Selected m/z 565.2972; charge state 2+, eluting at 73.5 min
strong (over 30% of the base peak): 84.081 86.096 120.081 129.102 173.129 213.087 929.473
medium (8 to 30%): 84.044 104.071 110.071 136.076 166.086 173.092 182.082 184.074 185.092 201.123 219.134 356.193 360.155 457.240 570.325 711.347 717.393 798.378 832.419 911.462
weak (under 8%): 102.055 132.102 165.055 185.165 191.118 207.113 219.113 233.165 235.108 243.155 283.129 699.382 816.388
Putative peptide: SIPDFLTHSL [0.99]
Mods: none; Calculated monoisotopic mass: 1128.5815 Da; Intensity explained: 68%; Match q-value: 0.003; Species: Homo sapiens; Neutral mass: 1128.580 Da; Stretches of unproven order: S1-I2
What each peak is:
86.10 → Imm-L/I
110.07 → Imm-H
120.08 → Imm-F
132.10 → y1
173.13 → a2
185.09 → int. PD-CO
201.12 → b2
213.09 → int. PD
219.13 → y2
356.19 → y3
360.16 → int. PDF
457.24 → y4
570.33 → y5
699.38 → y6-H2O
711.35 → int. PDFLTH
717.39 → y6
832.42 → y7
911.46 → b8
929.47 → y8

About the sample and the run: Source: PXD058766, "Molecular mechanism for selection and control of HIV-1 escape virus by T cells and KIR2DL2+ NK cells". Organisms in this study: Homo sapiens and Human immunodeficiency virus 1. The study examines how HLA-C*12:02-restricted CD8+ T cells select an HIV-1 Pol escape mutant (PolV472A) and how KIR2DL2+ NK cells recognise cells infected with it. HLA class I immunopeptidomes were profiled from CD4.221-C*12:02 cells infected with wild-type NL4-3 or the PolV472A mutant virus, each sample split into odd and even HPLC fraction pools. HLA class I-peptide complexes immunoprecipitated with W6/32 from infected cells, acid-eluted, RP-HPLC pre-fractionated into odd/even pools; nanoLC C18 60 min gradient, Q Exactive HF-X DDA, HCD. Experimental condition: strain: CD4.221-C*12:02; material: B lymphoblastoid cells; treatment: HIV-1 NL4-3 PolV472A infection; genotype: virus Pol V472A mutant; time: 3 days post infection; extract: HLA class I peptides (W6/32 immunoprecipitation); fraction: even fraction pool. No protease digestion was performed before the peptides were measured.